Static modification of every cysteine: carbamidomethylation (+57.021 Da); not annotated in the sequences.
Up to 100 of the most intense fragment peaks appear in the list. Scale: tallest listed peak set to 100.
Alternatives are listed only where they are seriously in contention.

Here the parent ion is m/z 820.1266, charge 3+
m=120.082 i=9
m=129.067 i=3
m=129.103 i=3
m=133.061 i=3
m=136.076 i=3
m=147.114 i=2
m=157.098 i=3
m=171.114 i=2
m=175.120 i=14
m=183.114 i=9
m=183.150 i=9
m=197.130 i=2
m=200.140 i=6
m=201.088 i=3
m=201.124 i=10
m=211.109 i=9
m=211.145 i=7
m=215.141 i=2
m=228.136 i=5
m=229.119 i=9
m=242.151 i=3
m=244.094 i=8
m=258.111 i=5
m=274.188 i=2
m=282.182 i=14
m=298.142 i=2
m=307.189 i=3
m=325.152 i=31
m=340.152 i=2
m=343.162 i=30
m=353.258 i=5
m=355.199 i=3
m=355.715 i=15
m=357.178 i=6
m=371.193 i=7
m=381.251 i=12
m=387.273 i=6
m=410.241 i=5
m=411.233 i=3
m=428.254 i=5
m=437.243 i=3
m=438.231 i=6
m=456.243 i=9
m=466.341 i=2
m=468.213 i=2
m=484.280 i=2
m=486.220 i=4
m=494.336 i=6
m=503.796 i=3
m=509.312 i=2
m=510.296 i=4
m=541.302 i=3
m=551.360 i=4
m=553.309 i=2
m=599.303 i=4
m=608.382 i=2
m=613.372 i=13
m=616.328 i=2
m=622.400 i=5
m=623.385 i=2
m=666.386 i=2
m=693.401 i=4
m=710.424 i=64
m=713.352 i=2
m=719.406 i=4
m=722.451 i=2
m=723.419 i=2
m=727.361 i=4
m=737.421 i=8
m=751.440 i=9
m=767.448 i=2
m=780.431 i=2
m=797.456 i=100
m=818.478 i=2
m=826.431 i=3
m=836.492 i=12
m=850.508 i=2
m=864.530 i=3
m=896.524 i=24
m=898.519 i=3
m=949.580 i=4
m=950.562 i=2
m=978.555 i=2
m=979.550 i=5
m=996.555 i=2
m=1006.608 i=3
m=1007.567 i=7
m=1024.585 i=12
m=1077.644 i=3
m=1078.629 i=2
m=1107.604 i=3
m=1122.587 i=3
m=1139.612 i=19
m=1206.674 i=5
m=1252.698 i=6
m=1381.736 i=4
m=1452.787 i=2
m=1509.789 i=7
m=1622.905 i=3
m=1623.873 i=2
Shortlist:
1. EVNIPIAVLGAEIDQVSPPELVR, probability 0.50
2. EVNLPIAVLGAEIDQVSPPELVR, probability 0.50
Precursor neutral mass: 2457.358 Da
Assignments (top candidate): 175.120 y1, 274.188 y2, 387.273 y3, 613.372 y5, 307.189 y5(2+), 710.424 y6, 355.715 y6(2+), 797.456 y7, 896.524 y8, 1024.585 y9, 1139.612 y10, 1252.698 y11, 1381.736 y12, 1452.787 y13, 1509.789 y14, 1622.905 y15, 229.119 b2, 343.162 b3, 456.243 b4, 553.309 b5, 666.386 b6, 737.421 b7, 836.492 b8, 949.580 b9, 1006.608 b10, 1077.644 b11, 1206.674 b12, 693.401 y6-17, 780.431 y7-17, 1007.567 y9-17, 503.796 y9-18(2+), 1122.587 y10-17, 211.109 b2-18, 325.152 b3-18, 438.231 b4-18, 719.406 b7-18, 818.478 b8-18, 201.124 a2, 428.254 a4, 129.067 internal GA, 171.114 internal AV, 183.150 internal IP-28, 200.140 internal NI-28, 201.088 internal AE, 211.145 internal IP, 228.136 internal NI, 242.151 internal LGA, 244.094 internal DQ, 258.111 internal GAE, 282.182 internal PIA, 357.178 internal IDQ, 371.193 internal LGAE, 381.251 internal PIAV, 437.243 internal PPEL, 486.220 internal EIDQ, 494.336 internal PIAVL, 551.360 internal PIAVLG

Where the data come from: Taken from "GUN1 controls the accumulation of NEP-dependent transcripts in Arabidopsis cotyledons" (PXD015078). The material is from Arabidopsis thaliana. The sample: strain: Col-0; genotype: wild type; material: seedlings (cotyledons); treatment: none (no lincomycin); time: 6 days after sowing; extract: soluble protein fraction. Proteolytic enzyme: trypsin. Recorded on Q Exactive.